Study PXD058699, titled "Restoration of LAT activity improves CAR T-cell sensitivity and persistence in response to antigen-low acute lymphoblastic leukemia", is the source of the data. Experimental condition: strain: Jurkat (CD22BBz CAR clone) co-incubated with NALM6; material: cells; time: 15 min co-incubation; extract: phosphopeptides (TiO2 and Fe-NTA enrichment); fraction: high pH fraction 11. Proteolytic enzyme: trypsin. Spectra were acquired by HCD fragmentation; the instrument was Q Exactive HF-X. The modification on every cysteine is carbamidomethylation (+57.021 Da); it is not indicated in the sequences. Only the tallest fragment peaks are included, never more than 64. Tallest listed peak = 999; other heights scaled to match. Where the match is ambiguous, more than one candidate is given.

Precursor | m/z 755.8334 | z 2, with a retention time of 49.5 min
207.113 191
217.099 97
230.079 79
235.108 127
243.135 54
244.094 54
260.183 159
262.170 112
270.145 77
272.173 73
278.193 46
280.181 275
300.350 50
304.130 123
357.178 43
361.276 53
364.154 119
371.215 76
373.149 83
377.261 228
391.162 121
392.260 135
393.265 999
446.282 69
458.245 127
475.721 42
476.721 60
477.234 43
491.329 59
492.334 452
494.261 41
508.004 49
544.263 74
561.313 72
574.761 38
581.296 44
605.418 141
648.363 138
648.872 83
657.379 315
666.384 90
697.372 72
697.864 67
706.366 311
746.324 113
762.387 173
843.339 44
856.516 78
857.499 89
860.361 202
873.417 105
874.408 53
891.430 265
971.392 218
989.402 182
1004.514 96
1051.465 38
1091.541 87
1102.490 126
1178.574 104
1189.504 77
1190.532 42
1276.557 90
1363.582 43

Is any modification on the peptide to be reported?
Yep: phosphorylation on S10 and a heavy SILAC label on R13.

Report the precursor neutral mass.
1509.652 Da, obtained as 2 × (m/z − 1.00728).

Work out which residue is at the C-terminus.
R = arginine.

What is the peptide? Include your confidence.
#1 FSSSIENSDS(ph)PVR(+6)	confident, 99%

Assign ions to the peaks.
891.430 [y8-H3PO4+], 377.261 [y3+], 971.392 [y8-H2O+], 860.361 [y7+], 207.113 [a2+], 989.402 [y8+], 762.387 [y7-H3PO4+], 235.108 [b2+], 1102.490 [y9+], 304.130 [b3-H2O+], 391.162 [b4-H2O+], 746.324 [y6+], 1178.574 [y11-H3PO4+], 217.099 [b2-H2O+], 1004.514 [y9-H3PO4+], 1276.557 [y11+], 1091.541 [y10-H3PO4+], 1189.504 [y10+], 544.263 [y4+], 561.313 [y5-H3PO4+], 446.282 [y4-H3PO4+], 843.339 [y7-NH3+], 357.178 [internal IEN], 1363.582 [y12+]